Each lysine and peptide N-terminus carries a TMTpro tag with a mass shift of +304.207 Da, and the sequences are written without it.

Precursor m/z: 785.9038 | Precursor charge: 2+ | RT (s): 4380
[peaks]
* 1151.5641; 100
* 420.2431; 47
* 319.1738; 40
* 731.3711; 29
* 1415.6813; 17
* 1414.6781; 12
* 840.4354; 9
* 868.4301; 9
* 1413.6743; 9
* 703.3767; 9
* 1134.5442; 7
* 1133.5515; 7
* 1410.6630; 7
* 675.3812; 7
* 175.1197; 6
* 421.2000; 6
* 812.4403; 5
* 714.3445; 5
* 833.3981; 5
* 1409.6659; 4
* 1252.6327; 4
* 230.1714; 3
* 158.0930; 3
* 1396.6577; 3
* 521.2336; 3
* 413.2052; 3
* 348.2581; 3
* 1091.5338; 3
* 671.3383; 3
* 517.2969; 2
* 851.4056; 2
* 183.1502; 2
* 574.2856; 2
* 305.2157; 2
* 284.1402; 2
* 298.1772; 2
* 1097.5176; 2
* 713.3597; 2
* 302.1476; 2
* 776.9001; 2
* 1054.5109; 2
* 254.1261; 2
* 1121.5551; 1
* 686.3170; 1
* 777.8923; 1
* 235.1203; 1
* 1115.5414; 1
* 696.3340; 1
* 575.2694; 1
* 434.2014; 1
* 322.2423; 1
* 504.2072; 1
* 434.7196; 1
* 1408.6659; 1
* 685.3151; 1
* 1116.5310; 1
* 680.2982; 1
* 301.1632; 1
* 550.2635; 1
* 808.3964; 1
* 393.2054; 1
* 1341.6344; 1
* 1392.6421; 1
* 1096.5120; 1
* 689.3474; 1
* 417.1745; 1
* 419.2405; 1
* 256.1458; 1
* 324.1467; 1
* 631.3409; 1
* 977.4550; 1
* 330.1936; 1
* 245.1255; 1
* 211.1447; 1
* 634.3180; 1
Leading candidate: DPWHPLSDGSR (prob. 99%)
Modifications: only the fixed ones | Elemental formula: C63[13C]7H104N18[15N]2O21 | Mass error: +4.5 ppm | Explained intensity: 77% | Bond coverage: 9 of 10 | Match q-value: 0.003 | Protein match: Chronophin (Pdxp, P60487) | Neutral mass: 1569.793 Da
Matched peaks: 1151.5641 y10, 420.2431 b1, 319.1738 y3, 731.3711 y7, 840.4354 b4, 868.4301 y8, 703.3767 b3, 1134.5442 y10-NH3, 1133.5515 y10-H2O, 675.3812 a3, 175.1197 y1, 421.2000 PWH internal, 812.4403 a4, 714.3445 y7-NH3, 1252.6327 b8, 158.0930 y1-NH3, 521.2336 y5, 413.2052 PLSD internal, 517.2969 b2, 851.4056 y8-NH3, 183.1502 PL-CO internal, 305.2157 intact tag, 284.1402 PW internal, 298.1772 PLS internal, 713.3597 y7-H2O, 302.1476 y3-NH3, 776.9001 prec-H2O^2, 1054.5109 y9, 235.1203 HP internal, 434.2014 y4, 504.2072 y5-NH3, 434.7196 y8^2, 301.1632 y3-H2O, 417.1745 y4-NH3, 256.1458 PW-CO internal, 324.1467 WH internal, 631.3409 PWHPL internal, 245.1255 y2-NH3, 211.1447 PL internal, 634.3180 y6

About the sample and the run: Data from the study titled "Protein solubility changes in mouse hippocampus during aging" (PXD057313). organism=Mus musculus. Recorded for this sample: run type: fraction series; material: hippocampus; fraction: 40. Cleavage enzyme: trypsin. Tandem mass spectra were obtained on Orbitrap Exploris 480 by means of HCD fragmentation.